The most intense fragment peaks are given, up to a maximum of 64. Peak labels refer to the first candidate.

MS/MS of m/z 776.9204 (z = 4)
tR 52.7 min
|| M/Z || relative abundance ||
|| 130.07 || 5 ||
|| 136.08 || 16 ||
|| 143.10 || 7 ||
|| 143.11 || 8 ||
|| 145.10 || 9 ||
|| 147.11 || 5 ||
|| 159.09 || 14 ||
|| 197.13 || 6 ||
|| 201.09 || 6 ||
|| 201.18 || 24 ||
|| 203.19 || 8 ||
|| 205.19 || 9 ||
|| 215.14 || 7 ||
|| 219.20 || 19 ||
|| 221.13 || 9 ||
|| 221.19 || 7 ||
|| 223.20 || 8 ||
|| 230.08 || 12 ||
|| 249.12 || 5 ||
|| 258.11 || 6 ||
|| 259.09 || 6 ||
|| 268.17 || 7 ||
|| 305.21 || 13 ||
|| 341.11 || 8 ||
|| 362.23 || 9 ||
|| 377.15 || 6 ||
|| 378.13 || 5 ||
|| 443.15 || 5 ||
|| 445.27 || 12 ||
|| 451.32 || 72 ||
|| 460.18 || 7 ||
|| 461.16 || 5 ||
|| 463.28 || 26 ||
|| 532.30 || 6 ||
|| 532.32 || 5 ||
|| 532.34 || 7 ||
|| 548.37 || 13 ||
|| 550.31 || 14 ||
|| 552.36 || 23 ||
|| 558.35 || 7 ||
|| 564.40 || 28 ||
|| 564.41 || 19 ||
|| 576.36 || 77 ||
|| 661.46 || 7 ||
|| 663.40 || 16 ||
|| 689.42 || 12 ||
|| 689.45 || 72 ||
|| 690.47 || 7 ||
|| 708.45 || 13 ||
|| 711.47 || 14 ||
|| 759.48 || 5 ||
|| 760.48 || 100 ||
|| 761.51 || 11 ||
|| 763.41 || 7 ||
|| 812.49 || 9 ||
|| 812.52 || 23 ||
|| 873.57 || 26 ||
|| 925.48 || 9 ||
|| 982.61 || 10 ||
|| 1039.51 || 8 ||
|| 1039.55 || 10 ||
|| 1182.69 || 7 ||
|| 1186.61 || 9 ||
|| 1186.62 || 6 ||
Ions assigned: [(201.09, "internal-AE"), (215.14, "internal-TL"), (249.12, "internal-TF"), (258.11, "internal-AEG"), (305.21, "tag ion"), (362.23, "b1+"), (445.27, "b2-H2O+"), (451.32, "y1+"), (463.28, "b2+"), (548.37, "a3+"), (558.35, "b3-H2O+"), (564.40, "y2+"), (576.36, "b3+"), (689.45, "b4+"), (711.47, "y3+"), (760.48, "b5+"), (812.52, "y4+"), (873.57, "b6+"), (982.61, "y6+"), (1182.69, "y8+")]
Best candidate: (+304.21)-GTLLALTENNFDDTIAEGITFIK(+304.21), probability 90%
Modified residues: an iTRAQ 8-plex tag on the N-terminus and an iTRAQ 8-plex tag on K23
Molecular formula: C126[13C]14H226N32[15N]2O44
Precursor mass error: -12.2 ppm
Bonds covered: 12 of 22
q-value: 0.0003
Neutral mass: 3103.652 Da
Order not shown by the fragments: T7-I15, A16-E17, G18-I19

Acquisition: The sample comes from Felis catus. The sample: time: 7 days post-infection. Proteolytic enzyme: trypsin. Spectra from TripleTOF 5600.